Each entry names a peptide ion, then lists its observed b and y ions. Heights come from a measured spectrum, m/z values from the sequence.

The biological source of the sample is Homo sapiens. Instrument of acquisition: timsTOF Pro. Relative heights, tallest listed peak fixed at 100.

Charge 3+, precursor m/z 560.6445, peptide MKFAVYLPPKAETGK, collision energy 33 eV
414.235 | 77.4 (y8++)
427.236 | 100.0 (b7++)
637.361 | 58.3 (y12++)
710.895 | 95.7 (y13++)
730.409 | 60.9 (y7)
827.462 | 43.5 (y8)
853.464 | 27.8 (b7)

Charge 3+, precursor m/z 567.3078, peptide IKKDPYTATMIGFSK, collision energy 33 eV
381.213 | 64.2 (y3)
438.235 | 96.3 (y4)
459.258 | 84.3 (b8++)
485.308 | 100.0 (b4)
551.319 | 20.9 (y5)
777.405 | 51.5 (b14++)
783.407 | 37.3 (y7)
793.916 | 75.4 (y14++)
846.472 | 32.8 (b7)

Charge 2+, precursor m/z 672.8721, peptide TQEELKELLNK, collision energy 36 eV
230.114 | 90.0 (b2)
261.156 | 69.0 (y2)
359.156 | 83.0 (b3)
374.240 | 55.0 (y3)
487.324 | 95.0 (y4)
488.199 | 86.0 (b4)
616.366 | 81.0 (y5)
729.378 | 46.0 (b6)
744.461 | 69.0 (y6)
857.545 | 53.0 (y7)
971.504 | 100.0 (b8)
986.588 | 61.0 (y8)
1084.589 | 53.0 (b9)
1115.631 | 66.0 (y9)
1243.689 | 36.0 (y10)

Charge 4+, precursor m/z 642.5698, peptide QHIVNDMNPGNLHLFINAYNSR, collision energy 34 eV
266.125 | 4.1 (b2)
354.177 | 34.8 (b6++)
362.672 | 53.3 (y6++)
376.194 | 74.2 (y3)
379.209 | 43.8 (b3)
478.277 | 22.1 (b4)
539.257 | 35.3 (y4)
592.320 | 27.1 (b5)
610.294 | 29.5 (y5)
617.820 | 17.6 (y10++)
707.347 | 100.0 (b6)
724.337 | 67.2 (y6)
735.849 | 50.0 (b13++)
759.894 | 36.1 (y13++)
808.421 | 53.3 (y14++)
837.421 | 57.8 (y7)
838.388 | 80.8 (b7)
865.442 | 52.9 (y15++)
865.925 | 40.2 (b15++)
952.431 | 19.7 (b8)
984.490 | 50.0 (y8)
988.476 | 36.1 (y17++)
1045.497 | 20.9 (y18++)
1097.574 | 39.4 (y9)
1234.633 | 42.2 (y10)

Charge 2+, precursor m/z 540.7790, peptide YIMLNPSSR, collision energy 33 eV
262.151 | 55.3 (y2)
408.195 | 57.4 (b3)
446.236 | 49.5 (y4)
560.279 | 50.0 (y5)
673.363 | 55.8 (y6)
804.403 | 100.0 (y7)
917.487 | 44.7 (y8)

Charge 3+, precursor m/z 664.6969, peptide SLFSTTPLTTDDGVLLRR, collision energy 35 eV
472.270 | 81.3 (y8++)
573.317 | 38.5 (y10++)
629.859 | 100.0 (y11++)
678.386 | 66.8 (y12++)
713.478 | 42.8 (y6)
728.910 | 60.8 (y13++)
779.433 | 50.6 (y14++)
822.949 | 44.0 (y15++)
896.484 | 49.4 (y16++)
1044.580 | 40.4 (y9)
1049.551 | 5.4 (b10)

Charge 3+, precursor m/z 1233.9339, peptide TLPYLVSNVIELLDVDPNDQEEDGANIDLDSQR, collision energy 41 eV
390.210 | 15.9 (y3)
505.237 | 31.2 (y4)
687.408 | 73.2 (b6)
731.326 | 29.0 (y13++)
733.348 | 54.3 (y6)
774.440 | 37.0 (b7)
846.432 | 38.4 (y7)
958.417 | 47.1 (y17++)
960.474 | 6.5 (y8)
987.551 | 15.2 (b9)
1015.930 | 100.0 (y18++)
1100.635 | 66.7 (b10)
1122.978 | 39.1 (y20++)
1179.520 | 52.9 (y21++)
1203.560 | 35.5 (y11)
1229.678 | 38.4 (b11)
1236.062 | 58.0 (y22++)
1300.583 | 55.1 (y23++)
1332.603 | 14.5 (y12)
1342.762 | 18.8 (b12)
1455.846 | 50.7 (b13)
1613.273 | 37.0 (y29++)

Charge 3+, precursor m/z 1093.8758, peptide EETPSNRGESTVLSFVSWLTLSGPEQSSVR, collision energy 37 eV
448.251 | 40.8 (y4)
802.405 | 44.8 (y7)
859.427 | 60.8 (y8)
867.421 | 75.2 (b16++)
946.459 | 51.2 (y9)
1060.518 | 46.4 (b19++)
1097.081 | 100.0 (y20++)
1111.042 | 38.4 (b20++)
1160.591 | 19.2 (y11)
1211.100 | 57.6 (b22++)

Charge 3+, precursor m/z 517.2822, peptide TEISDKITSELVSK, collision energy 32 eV
431.214 | 100.0 (b4)
502.803 | 100.0 (y9++)
560.316 | 54.4 (y10++)
603.832 | 58.9 (y11++)
662.372 | 97.8 (y6)
763.420 | 97.8 (y7)
787.420 | 31.1 (b7)
876.504 | 47.8 (y8)
888.467 | 66.7 (b8)

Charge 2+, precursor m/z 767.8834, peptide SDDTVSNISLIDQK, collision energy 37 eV
390.198 | 52.5 (y3)
419.141 | 70.8 (b4)
503.282 | 100.0 (y4)
518.209 | 70.8 (b5)
605.241 | 50.8 (b6)
703.398 | 70.0 (y6)
719.284 | 28.3 (b7)
816.483 | 50.8 (y7)
832.368 | 8.3 (b8)
919.400 | 85.0 (b9)
930.525 | 53.3 (y8)
1017.557 | 51.7 (y9)
1116.626 | 18.3 (y10)

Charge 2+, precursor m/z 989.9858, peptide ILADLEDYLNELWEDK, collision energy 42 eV
413.239 | 17.2 (b4)
526.324 | 47.4 (b5)
577.262 | 75.9 (y4)
655.366 | 72.4 (b6)
690.346 | 92.2 (y5)
770.393 | 100.0 (b7)
819.388 | 32.8 (y6)
933.431 | 45.7 (y7)
933.456 | 45.7 (b8)
1046.515 | 41.4 (y8)
1046.540 | 52.6 (b9)
1289.626 | 40.5 (b11)
1324.606 | 43.1 (y10)
1402.710 | 36.2 (b12)
1453.648 | 29.3 (y11)

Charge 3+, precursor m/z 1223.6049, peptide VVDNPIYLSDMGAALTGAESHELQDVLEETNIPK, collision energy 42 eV
244.166 | 91.2 (y2)
471.293 | 54.9 (y4)
638.351 | 74.3 (b6)
876.444 | 82.3 (y15++)
914.498 | 42.5 (b8)
943.509 | 62.8 (y8)
1001.530 | 65.5 (b9)
1112.061 | 38.1 (y20++)
1116.557 | 68.2 (b10)
1147.579 | 100.0 (y21++)
1285.663 | 49.6 (y11)
1375.656 | 35.4 (b13)
1516.232 | 54.0 (y28++)

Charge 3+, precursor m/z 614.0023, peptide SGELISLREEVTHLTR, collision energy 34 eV
570.810 | 75.1 (y9++)
627.357 | 45.3 (y5)
670.868 | 86.6 (y11++)
727.410 | 74.6 (y12++)
783.952 | 100.0 (y13++)
848.473 | 47.8 (y14++)
984.511 | 47.8 (y8)
985.531 | 25.9 (b9)